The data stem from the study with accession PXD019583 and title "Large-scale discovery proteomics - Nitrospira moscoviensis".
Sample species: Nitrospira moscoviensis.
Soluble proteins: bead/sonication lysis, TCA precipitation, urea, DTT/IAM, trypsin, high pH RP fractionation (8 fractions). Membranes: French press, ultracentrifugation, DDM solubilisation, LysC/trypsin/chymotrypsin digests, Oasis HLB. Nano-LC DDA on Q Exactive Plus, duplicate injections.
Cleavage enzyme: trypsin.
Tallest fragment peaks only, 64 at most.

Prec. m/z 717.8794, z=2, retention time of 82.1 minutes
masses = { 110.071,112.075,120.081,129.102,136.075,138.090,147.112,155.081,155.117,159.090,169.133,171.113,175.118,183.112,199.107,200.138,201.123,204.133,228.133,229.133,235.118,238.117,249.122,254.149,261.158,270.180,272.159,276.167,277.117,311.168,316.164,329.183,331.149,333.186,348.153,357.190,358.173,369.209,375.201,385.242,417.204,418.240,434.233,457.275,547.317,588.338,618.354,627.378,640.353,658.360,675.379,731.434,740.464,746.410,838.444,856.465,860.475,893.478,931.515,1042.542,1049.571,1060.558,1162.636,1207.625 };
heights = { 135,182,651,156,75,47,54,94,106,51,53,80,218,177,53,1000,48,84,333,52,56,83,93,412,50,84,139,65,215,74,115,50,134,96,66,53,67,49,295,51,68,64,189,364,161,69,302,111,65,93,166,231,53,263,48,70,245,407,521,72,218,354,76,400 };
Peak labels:
175.118: y1 +R
276.167: y2 +T
333.186: y3 +G
434.233: y4 +T
547.317: y5 +L
618.354: y6 +A
731.434: y7 +L
860.475: y8 +E
931.515: y9 +A
1060.558: y10 +E
1207.625: y11 +F
228.133: b2 +NL
375.201: b3 +F
316.164: y3-NH3
417.204: y4-NH3
1042.542: y10-H2O
357.190: b3-H2O
358.173: b3-NH3
200.138: a2
249.122: FE-CO internal
254.149: LTG-H2O internal
261.158: LF internal
272.159: LTG internal
277.117: FE internal
348.153: FEA internal
120.081: immonium F
Plausible peptides:
  NLFEAELALTGTR	99%
Chemical formula: C63H103N17O21
Precursor mass error: -5.0 ppm
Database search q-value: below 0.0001
Protein: RND efflux system, outer membrane factor lipoprotein (ttgC, A0A0K2G6B8)
Location: 435-447
Order not fixed by the main ion series: N1-L2